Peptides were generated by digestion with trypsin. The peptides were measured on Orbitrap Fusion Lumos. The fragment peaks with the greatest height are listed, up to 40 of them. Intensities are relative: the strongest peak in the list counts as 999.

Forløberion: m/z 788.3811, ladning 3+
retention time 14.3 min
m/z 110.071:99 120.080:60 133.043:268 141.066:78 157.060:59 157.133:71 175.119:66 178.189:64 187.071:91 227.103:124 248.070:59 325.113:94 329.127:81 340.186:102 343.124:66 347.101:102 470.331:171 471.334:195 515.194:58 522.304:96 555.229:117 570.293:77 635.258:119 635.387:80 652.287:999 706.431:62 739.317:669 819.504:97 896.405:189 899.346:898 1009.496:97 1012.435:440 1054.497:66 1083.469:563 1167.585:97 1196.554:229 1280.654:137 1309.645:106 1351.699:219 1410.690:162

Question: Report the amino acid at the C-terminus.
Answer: The residue is arginine (R).

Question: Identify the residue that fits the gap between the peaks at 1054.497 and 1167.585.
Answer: The observed gap, 113.088, agrees with the residue mass of leucine or isoleucine (L/I), 113.084.

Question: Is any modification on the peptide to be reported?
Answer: Yes, specifically carbamidomethylation on C3, carbamidomethylation on C15 and carbamidomethylation on C19.

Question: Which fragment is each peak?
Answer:
y1	175.119
y4	555.229
y5	652.287
y6	739.317
y7	899.346
y8	1012.435
y9	1083.469
y10	1196.554
y11	1309.645
y12	1410.690
b2	187.071
b3	347.101
b10	1054.497
b11	1167.585
b12	1280.654
b13	1351.699
y5-NH3	635.258
b5-H2O	515.194
C(+57.02)S internal	248.070
immonium H	110.071
immonium C(cam)	133.043

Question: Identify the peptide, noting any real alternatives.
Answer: {"ADC(+57.02)SVLGLHTLLALC(+57.02)SPGC(+57.02)YR": "99%"}

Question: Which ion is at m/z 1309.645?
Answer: That's y11 at m/z 1309.645, in other words the last 11 residues (LLALCSPGCYR), charge 1+.

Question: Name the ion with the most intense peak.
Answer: m/z 652.287 is assigned as y5, that is, the last 5 residues (PGCYR), charge 1+.

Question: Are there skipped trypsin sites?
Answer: Zero.

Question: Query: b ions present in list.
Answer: b2, b3, b10, b11, b12 and b13.